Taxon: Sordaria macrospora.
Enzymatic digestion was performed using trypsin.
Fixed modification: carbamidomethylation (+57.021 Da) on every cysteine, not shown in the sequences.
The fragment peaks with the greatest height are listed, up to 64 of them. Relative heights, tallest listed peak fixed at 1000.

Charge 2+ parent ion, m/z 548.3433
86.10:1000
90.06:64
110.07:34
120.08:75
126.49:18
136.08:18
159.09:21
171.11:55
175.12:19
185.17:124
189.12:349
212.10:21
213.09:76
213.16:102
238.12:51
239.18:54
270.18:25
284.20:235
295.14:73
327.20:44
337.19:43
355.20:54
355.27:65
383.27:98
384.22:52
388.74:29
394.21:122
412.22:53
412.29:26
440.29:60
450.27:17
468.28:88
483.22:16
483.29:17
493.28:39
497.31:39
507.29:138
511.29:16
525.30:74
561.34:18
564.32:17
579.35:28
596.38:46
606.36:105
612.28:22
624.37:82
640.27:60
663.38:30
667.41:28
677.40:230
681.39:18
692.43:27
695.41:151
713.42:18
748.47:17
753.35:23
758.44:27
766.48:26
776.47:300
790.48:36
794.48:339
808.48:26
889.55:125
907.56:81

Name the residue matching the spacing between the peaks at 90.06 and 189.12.
Gap of 99.06 observed, consistent with residue mass 99.07 for valine (V).

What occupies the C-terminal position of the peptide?
Alanine [A].

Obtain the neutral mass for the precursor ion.
Neutral mass: 1094.672 Da; formula: (m/z − 1.00728) × 2.

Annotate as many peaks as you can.
90.06 is y1 +A, 189.12 is y2 +V, 713.42 is y8, 171.11 is b2 +LG, 284.20 is b3 +L, 383.27 is b4 +V, 440.29 is b5 +G, 695.41 is b8 +PGT, 794.48 is b9 +V, 907.56 is b10 +L, 677.40 is b8-H2O, 776.47 is b9-H2O, 889.55 is b10-H2O, 355.27 is a4, 412.29 is a5, 667.41 is a8, 766.48 is a9, 185.17 is internal LV-CO, 212.10 is internal GPG, 213.16 is internal LV, 270.18 is internal GLV, 327.20 is internal GLVG, 355.20 is internal PGTV, 468.28 is internal PGTVL, 86.10 is imm. L/I

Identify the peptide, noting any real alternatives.
LGLVGPGTVLVA
Reliability: 99%